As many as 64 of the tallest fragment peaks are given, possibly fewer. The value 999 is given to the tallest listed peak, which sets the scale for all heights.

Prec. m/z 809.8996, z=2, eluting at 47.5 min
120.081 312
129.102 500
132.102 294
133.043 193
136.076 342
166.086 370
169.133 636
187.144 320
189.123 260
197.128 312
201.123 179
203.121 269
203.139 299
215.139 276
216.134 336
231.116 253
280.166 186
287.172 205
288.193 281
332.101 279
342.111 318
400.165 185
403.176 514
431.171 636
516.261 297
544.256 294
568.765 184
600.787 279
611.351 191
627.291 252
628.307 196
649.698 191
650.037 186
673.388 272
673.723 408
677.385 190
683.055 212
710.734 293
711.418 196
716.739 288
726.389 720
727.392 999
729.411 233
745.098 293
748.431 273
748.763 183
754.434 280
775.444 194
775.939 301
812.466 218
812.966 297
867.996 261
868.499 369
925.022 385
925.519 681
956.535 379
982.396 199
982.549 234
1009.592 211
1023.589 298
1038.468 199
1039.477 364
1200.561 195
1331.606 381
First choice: SKAPGMNSLEQGMVGL
Certainty: probable
Modified residues: none
Molecular formula: C67H115N19O23S2
Precursor mass error: -0.5 ppm
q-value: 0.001
Protein: YTH domain-containing family protein 1 (YTHDF1, Q9BYJ9)
Position in protein: 175-190
Organism: Homo sapiens
Measured neutral mass: 1617.785 Da
Explained peaks: y1 at 132.102, y2 at 189.123, b2 at 216.134, b3 at 287.172, y3 at 288.193, b12 2+ at 600.787, b12 at 1200.561, b13 at 1331.606

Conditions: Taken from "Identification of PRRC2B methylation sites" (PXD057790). The biological material was derived from Homo sapiens. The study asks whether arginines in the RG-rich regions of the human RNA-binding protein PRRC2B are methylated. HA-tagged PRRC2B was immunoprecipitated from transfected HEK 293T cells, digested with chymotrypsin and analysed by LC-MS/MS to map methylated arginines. Anti-HA immunoprecipitation from HEK 293T cells; S-trap digestion with chymotrypsin, reduction and alkylation, Oasis HLB cleanup; nanoAcquity nanoLC on Q Exactive Plus, DDA Top10; Proteome Discoverer search for arginine methylation. Experimental condition: strain: HEK 293T; extract: chymotrypsin digest. Cleaved with chymotrypsin. Spectra were acquired by HCD fragmentation.